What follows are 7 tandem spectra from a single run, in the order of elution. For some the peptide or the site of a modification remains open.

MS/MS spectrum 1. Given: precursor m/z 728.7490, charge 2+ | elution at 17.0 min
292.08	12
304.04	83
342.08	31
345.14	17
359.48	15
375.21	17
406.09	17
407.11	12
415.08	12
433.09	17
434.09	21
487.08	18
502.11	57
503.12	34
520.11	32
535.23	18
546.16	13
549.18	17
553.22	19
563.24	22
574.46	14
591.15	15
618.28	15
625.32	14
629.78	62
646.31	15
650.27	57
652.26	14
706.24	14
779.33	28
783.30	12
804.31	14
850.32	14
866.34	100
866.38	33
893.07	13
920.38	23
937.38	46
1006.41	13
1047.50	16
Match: C[+39.9949]C[+57.0215]ESASEDC[+57.0215]MPK [90%]
Mods: cyclised carbamidomethylation on C1, carbamidomethylation on C2 and carbamidomethylation on C9 | Monoisotopic mass: 1455.4775 Da
Fragment matches: 304.04 -> b2, 375.21 -> y3, 415.08 -> b3-H2O, 433.09 -> b3, 502.11 -> b4-H2O, 520.11 -> b4, 535.23 -> y4, 591.15 -> b5, 650.27 -> y5, 866.34 -> y7, 937.38 -> y8, 1006.41 -> y9-H2O

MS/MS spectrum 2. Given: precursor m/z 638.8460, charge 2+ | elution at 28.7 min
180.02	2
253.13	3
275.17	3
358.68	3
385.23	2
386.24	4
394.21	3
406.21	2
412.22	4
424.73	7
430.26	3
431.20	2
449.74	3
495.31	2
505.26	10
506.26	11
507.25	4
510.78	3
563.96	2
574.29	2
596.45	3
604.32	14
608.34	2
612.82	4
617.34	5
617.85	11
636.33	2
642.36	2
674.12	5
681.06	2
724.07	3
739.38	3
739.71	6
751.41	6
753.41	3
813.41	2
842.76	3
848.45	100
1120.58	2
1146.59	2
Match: [+43.0058]-LSGKPFVGC[+57.0215]LR [30%]; alternatively LSGK[+43.0058]PFVGC[+57.0215]LR [10%]
Positional isomers that this scan does not fully resolve.
Fragment matches for the leading candidate: 412.22 -> b4-NH3, 424.73 -> y7++, 431.20 -> y3-NH3, 505.26 -> y4, 604.32 -> y5, 848.45 -> y7, 1120.58 -> y10

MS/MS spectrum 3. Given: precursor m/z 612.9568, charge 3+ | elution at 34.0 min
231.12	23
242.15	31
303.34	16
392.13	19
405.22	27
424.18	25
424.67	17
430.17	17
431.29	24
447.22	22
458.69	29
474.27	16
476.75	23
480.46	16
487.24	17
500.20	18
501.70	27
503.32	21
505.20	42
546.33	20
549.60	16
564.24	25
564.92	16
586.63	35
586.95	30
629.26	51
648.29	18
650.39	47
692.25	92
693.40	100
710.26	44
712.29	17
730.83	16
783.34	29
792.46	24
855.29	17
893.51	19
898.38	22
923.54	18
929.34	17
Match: EDPHAC[+57.0215]YATVFDK[+43.0058]LK [35%]; alternatively EDPHAC[+57.0215]YATVFDKLK[+43.0058] [5%]
Positional isomers that this scan does not fully resolve.
Fragment matches for the leading candidate: 431.29 -> y3, 474.27 -> y8-NH3++, 546.33 -> y4, 692.25 -> b6-H2O, 693.40 -> y5, 710.26 -> b6, 792.46 -> y6, 855.29 -> b7-H2O, 893.51 -> y7

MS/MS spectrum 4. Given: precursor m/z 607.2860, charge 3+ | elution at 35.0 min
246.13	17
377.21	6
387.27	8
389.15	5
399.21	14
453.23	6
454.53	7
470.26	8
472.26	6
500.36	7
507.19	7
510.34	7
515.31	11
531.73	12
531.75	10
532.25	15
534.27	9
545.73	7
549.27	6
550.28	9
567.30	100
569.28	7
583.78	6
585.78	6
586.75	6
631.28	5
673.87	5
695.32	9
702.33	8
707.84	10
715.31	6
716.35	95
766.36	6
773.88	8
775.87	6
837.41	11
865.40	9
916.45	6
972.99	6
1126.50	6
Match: SWDPFRDWYPAHSR [70%]
Fragment matches: 246.13 -> a2, 389.15 -> b3, 399.21 -> y3, 453.23 -> y4-NH3, 545.73 -> b8++, 550.28 -> y5-NH3, 567.30 -> y5, 585.78 -> y9-NH3++, 707.84 -> y11-NH3++, 716.35 -> y11++, 865.40 -> int(PFRDWY), 916.45 -> y7

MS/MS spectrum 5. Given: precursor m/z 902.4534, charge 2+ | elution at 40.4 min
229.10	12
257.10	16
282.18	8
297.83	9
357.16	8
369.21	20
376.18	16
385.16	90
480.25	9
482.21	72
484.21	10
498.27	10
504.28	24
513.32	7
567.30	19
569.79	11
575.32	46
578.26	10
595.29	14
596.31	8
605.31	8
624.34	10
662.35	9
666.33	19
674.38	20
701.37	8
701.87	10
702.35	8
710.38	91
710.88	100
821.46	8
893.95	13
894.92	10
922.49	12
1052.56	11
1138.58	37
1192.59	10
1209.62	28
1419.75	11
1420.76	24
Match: C[+39.9949]LQPLASETFVAKDNK [75%]
Fragment matches: 229.10 -> a2, 257.10 -> b2, 357.16 -> a3, 369.21 -> int(PLAS), 376.18 -> y3, 385.16 -> b3, 482.21 -> b4, 504.28 -> y4, 567.30 -> a5, 569.79 -> y10++, 575.32 -> y5, 578.26 -> b5-NH3, 595.29 -> b5, 596.31 -> y11-H2O++, 605.31 -> y11++, 666.33 -> b6, 674.38 -> y6, 701.37 -> y13-H2O++, 701.87 -> y13-NH3++, 710.38 -> y13++, 710.88 -> y13++ isotope, 821.46 -> y7, 893.95 -> p-NH3++, 922.49 -> y8, 1138.58 -> y10, 1192.59 -> y11-NH3, 1209.62 -> y11, 1419.75 -> y13

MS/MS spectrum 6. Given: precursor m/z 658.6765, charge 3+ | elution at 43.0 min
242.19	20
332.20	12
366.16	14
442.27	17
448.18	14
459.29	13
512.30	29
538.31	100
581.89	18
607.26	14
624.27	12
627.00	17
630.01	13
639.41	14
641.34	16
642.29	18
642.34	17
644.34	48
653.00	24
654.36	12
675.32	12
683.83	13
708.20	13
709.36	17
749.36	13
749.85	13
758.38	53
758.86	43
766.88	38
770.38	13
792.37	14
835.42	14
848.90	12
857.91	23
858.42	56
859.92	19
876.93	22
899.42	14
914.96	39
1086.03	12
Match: [+43.0058]-ARQLEEELRTMDQALK [30%]
Fragment matches: 242.19 -> y2-H2O, 442.27 -> y4-NH3, 459.29 -> y4, 512.30 -> b4, 538.31 -> y9++, 641.34 -> b5, 653.00 -> p-NH3+++, 749.36 -> b12-H2O++, 749.85 -> b12-NH3++, 758.38 -> b12++, 770.38 -> b6, 848.90 -> b14-H2O++, 857.91 -> b14++, 899.42 -> b7

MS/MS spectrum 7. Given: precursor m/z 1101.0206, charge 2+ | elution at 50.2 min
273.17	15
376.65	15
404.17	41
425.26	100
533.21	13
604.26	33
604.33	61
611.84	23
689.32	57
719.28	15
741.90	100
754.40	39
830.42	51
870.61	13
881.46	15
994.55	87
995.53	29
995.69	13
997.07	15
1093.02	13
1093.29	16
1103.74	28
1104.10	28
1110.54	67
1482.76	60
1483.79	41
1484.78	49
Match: C[+39.9949]FLEADPYIDIDQNVLHR [40%]
Fragment matches: 404.17 -> b3, 425.26 -> y3, 533.21 -> b4, 611.84 -> y10++, 719.28 -> b6, 741.90 -> y12++, 881.46 -> y7, 994.55 -> y8

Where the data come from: In terms of species, the sample is from Ovis aries. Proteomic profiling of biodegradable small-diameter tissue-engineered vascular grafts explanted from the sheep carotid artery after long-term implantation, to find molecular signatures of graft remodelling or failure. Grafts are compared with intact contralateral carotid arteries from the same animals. Digestion enzyme: trypsin. Instrument of acquisition: timsTOF Pro.